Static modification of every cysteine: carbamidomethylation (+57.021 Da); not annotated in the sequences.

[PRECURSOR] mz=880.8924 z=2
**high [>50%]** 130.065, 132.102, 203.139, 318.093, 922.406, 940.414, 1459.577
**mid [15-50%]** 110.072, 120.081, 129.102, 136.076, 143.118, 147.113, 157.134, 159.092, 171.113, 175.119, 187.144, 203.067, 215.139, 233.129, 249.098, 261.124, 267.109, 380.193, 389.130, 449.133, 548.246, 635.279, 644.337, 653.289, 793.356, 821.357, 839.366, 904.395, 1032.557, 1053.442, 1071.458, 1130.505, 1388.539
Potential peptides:
1) EHLGESWTMSDDAVAI, near certain, 99%
Precursor mass error: -1.2 ppm | Share of listed intensity explained: 58% | Protein match: Putative exosome complex component RRP41 (LOC118279205, A0A2H1VYM7) | Protein positions: 244-259 | Precursor neutral mass: 1759.770 Da | Order not shown by the fragments: E1-H2, G4-S6, S10-D12
Marked peaks: 203.139 (y2); 318.093 (SDD internal); 132.102 (y1); 1459.577 (b13); 940.414 (b8); 267.109 (b2); 159.092 (Imm-W); 110.072 (Imm-H); 171.113 (LG internal); 1071.458 (b9); 1388.539 (b12); 839.366 (b7); 380.193 (b3); 449.133 (MSDD internal); 1053.442 (b9-H2O); 389.130 (SDDA internal); 143.118 (LG-CO internal); 249.098 (b2-H2O); 653.289 (b6); 203.067 (SD internal); 635.279 (b6-H2O); 548.246 (b5-H2O)

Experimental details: The study's record names Spodoptera frugiperda and Trichoplusia ni. Recorded for this sample: strain: Sf21; material: cells; extract: tryptic peptides, high pH reversed-phase prefractionated; method: MaxQuant Andromeda peak list, HCD FTMS. Proteolysis: trypsin. The software merged each recognised isotope cluster into one peak at charge 1.